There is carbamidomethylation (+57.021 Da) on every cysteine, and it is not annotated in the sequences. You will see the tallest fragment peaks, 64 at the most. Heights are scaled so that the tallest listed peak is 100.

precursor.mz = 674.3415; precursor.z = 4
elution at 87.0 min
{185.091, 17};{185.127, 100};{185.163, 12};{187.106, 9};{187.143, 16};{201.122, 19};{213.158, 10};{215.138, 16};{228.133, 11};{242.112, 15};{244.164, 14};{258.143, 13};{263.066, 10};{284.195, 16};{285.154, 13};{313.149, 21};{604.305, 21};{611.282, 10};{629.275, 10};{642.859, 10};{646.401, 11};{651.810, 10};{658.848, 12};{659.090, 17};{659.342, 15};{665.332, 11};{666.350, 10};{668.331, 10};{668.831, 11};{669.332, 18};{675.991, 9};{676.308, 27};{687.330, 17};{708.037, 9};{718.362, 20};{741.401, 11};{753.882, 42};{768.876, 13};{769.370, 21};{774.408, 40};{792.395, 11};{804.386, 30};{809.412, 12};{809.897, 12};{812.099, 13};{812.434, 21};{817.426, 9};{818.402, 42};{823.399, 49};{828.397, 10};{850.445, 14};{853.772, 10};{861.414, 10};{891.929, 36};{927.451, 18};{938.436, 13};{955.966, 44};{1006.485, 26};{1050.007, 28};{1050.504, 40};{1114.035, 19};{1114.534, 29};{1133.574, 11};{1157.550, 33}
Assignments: 823.40 = y(8), 938.44 = y(9) +D, 604.31 = y(11)^2 +LR, 668.83 = y(12)^2 +E, 718.36 = y(13)^2 +V, 753.88 = y(14)^2 +A, 818.40 = y(15)^2 +E, 891.93 = y(16)^2 +F, 927.45 = y(17)^2 +A, 955.97 = y(18)^2 +G, 1006.49 = y(19)^2 +T, 1050.01 = y(20)^2 +S, 1114.04 = y(22)^2 +GA, 1157.55 = y(23)^2 +S, 804.39 = y(24)^3 +P, 185.13 = b(2) +AI, 284.20 = b(3) +V, 187.11 = y(2)-NH3, 809.90 = y(15)-NH3^2, 185.09 = internal PS, 185.16 = internal IV-CO, 213.16 = internal IV, 242.11 = internal PSG, 313.15 = internal PSGA, 1050.50 = y(20)^2 13C, 1114.53 = y(22)^2 13C
Rank 1: AIVPSGASTGAFEAVELRDGGERYGGK
P(correct): 99%
Formula: C116H184N34O40
Monoisotopic mass: 2693.3409 Da
Mass error: -1.5 ppm
Matched intensity: 58%
Cleavages seen: 16 of 26
Observed mass: 2693.337 Da

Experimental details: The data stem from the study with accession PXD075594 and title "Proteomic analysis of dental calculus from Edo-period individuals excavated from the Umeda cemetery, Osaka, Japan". Recorded for this sample: organism: Homo sapiens; material: dental calculus (archaeological). Protein digestion was performed with trypsin. Fragmentation by HCD; spectra measured on Q Exactive Plus.